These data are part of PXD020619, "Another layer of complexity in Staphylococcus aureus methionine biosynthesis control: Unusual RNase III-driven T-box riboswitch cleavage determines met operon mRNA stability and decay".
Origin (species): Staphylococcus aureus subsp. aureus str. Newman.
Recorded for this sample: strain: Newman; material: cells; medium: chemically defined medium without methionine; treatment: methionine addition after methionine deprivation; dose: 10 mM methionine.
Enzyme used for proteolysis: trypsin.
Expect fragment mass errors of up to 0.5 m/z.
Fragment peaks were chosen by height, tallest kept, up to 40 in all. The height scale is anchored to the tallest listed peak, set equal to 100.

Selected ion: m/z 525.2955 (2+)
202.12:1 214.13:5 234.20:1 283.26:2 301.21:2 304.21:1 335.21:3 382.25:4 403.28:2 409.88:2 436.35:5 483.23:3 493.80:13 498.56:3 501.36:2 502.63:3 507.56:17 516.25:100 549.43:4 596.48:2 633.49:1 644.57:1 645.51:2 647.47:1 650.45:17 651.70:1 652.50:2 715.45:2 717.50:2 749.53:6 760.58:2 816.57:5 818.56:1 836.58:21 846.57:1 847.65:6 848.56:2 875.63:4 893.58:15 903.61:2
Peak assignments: parent-H2O 2+ 516.25, y(8) 836.58, y(6) 650.45, y(9) 893.58, y(7) 749.53, y(4) 436.35, b(2) 214.13, b(4)-H2O 382.25, y(5) 549.43, y(3) 335.21, b(5)-H2O 483.23, b(3)-H2O 283.26, b(5) 501.36, b(6)-H2O 596.48, b(9) 903.61, b(7) 715.45
Peptide candidates:
  [Carbamidomethyl]-VGSVTLTSTK (confidence 80%)